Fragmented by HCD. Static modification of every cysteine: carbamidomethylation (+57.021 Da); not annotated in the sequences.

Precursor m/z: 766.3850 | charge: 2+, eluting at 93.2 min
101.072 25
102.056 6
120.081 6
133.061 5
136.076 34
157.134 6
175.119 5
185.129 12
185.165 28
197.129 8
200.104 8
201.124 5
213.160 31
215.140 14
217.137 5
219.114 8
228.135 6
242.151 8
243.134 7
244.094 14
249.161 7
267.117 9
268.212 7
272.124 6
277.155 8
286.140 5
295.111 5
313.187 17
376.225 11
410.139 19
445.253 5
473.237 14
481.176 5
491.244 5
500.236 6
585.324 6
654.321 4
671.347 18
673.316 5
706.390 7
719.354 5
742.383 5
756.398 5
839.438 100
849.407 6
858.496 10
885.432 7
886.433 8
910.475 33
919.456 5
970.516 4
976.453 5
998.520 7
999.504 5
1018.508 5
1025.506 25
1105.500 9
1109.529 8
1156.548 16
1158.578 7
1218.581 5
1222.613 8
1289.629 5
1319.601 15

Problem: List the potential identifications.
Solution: VIYMDAPAPENGVR
ID confidence: very strong, 99%

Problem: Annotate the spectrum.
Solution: 102.06 [imm(E)]; 136.08 [imm(Y)]; 175.12 [y1]; 185.17 [a2]; 213.16 [b2]; 244.09 [internal EN]; 249.16 [internal IY-CO]; 267.12 [internal YM-CO]; 277.16 [internal IY]; 295.11 [internal YM]; 376.23 [b3]; 410.14 [internal YMD]; 445.25 [y4]; 481.18 [internal YMDA]; 654.32 [y6-NH3]; 671.35 [y6]; 742.38 [y7]; 839.44 [y8]; 910.48 [y9]; 1025.51 [y10]; 1156.55 [y11]; 1319.60 [y12]

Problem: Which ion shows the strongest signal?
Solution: Ion y8 is the peak at m/z 839.438: the last 8 residues (PAPENGVR), charge 1+.

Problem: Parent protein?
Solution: Laminin subunit alpha-1 (LAMA1, P25391), residues 1269 to 1282.

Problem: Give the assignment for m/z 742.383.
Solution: m/z 742.383 is due to y7, that is, the last 7 residues (APENGVR), charge 1+.